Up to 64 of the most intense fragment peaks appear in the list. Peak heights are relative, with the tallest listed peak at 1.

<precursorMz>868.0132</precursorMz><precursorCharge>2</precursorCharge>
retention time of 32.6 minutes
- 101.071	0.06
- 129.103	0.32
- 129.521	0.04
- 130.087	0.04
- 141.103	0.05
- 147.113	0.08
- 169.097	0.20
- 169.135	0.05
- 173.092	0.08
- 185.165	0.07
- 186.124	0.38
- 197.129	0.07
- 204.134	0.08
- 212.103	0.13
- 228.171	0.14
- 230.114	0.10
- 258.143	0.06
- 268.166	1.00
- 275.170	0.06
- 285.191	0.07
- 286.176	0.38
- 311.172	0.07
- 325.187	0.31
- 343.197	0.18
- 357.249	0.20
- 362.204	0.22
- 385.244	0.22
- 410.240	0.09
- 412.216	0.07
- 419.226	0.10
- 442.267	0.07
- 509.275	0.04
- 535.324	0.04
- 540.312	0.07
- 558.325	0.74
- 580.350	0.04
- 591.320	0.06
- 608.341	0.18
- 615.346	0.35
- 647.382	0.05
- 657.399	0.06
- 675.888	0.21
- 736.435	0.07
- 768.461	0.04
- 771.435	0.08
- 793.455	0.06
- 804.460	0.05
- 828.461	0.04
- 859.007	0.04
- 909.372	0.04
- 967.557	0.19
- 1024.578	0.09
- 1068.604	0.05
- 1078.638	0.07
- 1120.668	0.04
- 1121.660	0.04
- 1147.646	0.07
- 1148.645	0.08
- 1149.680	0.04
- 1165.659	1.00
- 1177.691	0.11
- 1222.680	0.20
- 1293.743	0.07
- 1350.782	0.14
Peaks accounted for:
a(1) 101.07
y(1)-H2O 129.10
y(1)-NH3 130.09
y(1) 147.11
internal-PV-CO 169.14
internal-PV 197.13
b(2)-H2O 212.10
internal-VK 228.17
b(2) 230.11
y(2)-NH3 258.14
y(2) 275.17
internal-PVN 311.17
b(3)-H2O 325.19
b(3) 343.20
y(3) 362.20
internal-PVNV 410.24
internal-TPVN 412.22
b(4) 442.27
internal-PTPVN 509.28
y(5)-H2O 540.31
y(5) 558.33
b(11)-H2O 2+ 580.35
internal-PTPVNV 608.34
y(12) 2+ 647.38
y(6) 657.40
b(7) 768.46
y(7) 771.44
precursor-H2O 2+ 859.01
y(9) 967.56
y(10) 1068.60
y(11)-H2O 1147.65
y(11)-H2O isotope 1148.65
y(11) 1165.66
b(11) 1177.69
y(12) 1293.74
Candidate: [Carbamidomethyl]-ATLVKPTPVNVPVSQK [55%]; ATLVK[Carbamidomethyl]PTPVNVPVSQK [20%]; another sequence or form [25%]
The site of the modification is ambiguous.

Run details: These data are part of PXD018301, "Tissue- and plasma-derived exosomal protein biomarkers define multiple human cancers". Organisms in this study: Homo sapiens and Mus musculus. Conditions of this sample: strain: AsPC-1 (pancreatic cancer cell line); material: exosomes from cell culture supernatant; extract: sequential ultracentrifugation, tryptic digest. Protease used: trypsin. Fragmentation | HCD.